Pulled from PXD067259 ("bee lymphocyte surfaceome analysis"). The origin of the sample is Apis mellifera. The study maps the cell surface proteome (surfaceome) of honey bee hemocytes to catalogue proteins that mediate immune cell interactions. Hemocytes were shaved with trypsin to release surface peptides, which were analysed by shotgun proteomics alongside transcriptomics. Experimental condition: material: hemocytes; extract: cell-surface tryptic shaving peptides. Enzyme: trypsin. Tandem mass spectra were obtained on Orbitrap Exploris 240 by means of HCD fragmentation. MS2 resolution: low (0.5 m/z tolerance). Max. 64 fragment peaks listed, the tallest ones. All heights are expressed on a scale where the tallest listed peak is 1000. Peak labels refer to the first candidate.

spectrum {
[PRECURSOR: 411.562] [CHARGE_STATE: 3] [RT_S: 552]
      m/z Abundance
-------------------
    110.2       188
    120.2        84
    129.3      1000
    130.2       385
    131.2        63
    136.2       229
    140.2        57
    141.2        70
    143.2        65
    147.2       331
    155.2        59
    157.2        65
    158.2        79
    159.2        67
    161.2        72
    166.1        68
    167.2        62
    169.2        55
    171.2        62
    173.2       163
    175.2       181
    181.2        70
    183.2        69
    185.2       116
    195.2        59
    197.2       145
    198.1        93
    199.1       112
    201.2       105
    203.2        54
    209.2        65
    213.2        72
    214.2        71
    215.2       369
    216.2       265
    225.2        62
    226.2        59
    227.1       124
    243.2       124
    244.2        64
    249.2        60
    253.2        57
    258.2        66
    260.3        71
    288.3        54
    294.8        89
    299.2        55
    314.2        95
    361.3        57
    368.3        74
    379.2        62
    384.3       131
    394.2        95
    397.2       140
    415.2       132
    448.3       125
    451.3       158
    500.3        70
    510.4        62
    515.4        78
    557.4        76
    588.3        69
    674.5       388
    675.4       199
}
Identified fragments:
129.3 → y1-H2O
674.5 → y6
215.2 → a2
147.2 → y1
675.4 → y6+i
384.3 → b7-H2O²⁺
448.3 → y4
243.2 → b2
260.3 → y2
361.3 → y3
Peptide matches:
1. LETSKPESTIK [high]
Modifications: none
Formula: C53H93N13O20
Intensity explained: 35%
Cleavages seen: 6 of 10
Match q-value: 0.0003
From protein: RANBP2-like and GRIP domain-containing protein 5/6 isoform X1 (LOC726272, A0A7M7LNT8)
Residues: 1056-1066
Neutral mass: 1231.664 Da
Stretches of unproven order: L1-E2, T3-K5, P6-E7